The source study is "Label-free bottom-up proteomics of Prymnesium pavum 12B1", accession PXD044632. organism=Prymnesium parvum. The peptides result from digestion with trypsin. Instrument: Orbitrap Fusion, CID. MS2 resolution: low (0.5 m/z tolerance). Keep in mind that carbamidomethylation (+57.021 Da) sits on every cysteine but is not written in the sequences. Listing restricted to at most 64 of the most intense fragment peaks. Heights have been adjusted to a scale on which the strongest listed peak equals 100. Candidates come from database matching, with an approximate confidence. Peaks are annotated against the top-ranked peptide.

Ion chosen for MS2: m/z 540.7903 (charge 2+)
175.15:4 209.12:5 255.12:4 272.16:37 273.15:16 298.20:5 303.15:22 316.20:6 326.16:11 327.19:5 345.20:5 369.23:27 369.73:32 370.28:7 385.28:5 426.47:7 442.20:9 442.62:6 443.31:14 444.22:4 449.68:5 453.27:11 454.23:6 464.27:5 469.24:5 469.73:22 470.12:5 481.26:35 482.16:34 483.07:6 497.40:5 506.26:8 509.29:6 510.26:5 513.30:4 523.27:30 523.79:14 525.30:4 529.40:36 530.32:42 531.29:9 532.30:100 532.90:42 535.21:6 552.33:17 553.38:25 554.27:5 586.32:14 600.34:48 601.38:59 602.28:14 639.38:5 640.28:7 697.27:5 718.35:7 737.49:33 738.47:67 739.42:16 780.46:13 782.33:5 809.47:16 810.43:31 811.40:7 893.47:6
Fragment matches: 175.15 = y1; 272.16 = y2; 385.28 = y3; 442.20 = y4; 529.40 = y5; 600.34 = y6; 737.49 = y7; 369.23 = y7++; 481.26 = b4; 552.33 = b5; 639.38 = b6; 809.47 = b8; 255.12 = y2-NH3; 326.16 = b3-H2O; 316.20 = a3; 453.27 = a4
Interpretation: [+42.0106]-TSIHASGIPR [99%]
PTMs: acetylation on the N-terminus
Chemical formula: C46H77N15O15
Calculated monoisotopic mass: 1079.5724 Da
Share of listed intensity explained: 28%
Backbone bonds with an ion: 7 of 9
Protein: Small nuclear ribonucleoprotein-associated protein (AB1Y20_003602, A0AB34J7A5)
Position in protein: 2-11